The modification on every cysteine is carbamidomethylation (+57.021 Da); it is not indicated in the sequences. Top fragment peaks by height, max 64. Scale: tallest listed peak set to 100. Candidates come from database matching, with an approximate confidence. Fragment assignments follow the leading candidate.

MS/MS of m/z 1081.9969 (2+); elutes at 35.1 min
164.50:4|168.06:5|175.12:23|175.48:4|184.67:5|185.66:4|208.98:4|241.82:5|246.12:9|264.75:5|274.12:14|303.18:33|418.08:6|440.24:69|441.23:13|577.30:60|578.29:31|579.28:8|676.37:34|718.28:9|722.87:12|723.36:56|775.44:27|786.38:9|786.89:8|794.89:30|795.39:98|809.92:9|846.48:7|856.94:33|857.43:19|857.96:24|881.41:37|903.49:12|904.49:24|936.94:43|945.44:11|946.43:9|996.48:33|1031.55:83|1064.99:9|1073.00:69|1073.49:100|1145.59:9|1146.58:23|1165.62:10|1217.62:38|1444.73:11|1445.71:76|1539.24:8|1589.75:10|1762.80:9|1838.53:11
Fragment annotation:
175.12	y1
303.18	y2
440.24	y3
577.30	y4
676.37	y5
775.44	y6
846.48	y7
903.49	y8
1031.55	y10
1146.58	y11
1217.62	y12
1445.71	y14
723.36	y14 2+
1589.75	y16
795.39	y16 2+
881.41	y18 2+
945.44	y19 2+
274.12	b2
718.28	b7
786.38	y16-H2O 2+
936.94	y19-NH3 2+
246.12	a2
1073.00	parent-H2O 2+
1073.49	parent-NH3 2+
Suggested sequence: SWQGDGSPMAN[+0.9840]GAGAVVHHQR
Confidence in the match: 99%
PTMs: deamidation on N11 | Precursor mass error: +3.7 ppm | Matched intensity: 72% | Source protein: Epsin-3 (EPN3, Q9H201) | Position in protein: 258-278 | Species: Homo sapiens | Precursor neutral mass: 2161.979 Da

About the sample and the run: The sample is from Homo sapiens. Digestion of the proteins employed trypsin. The method of fragmentation was HCD.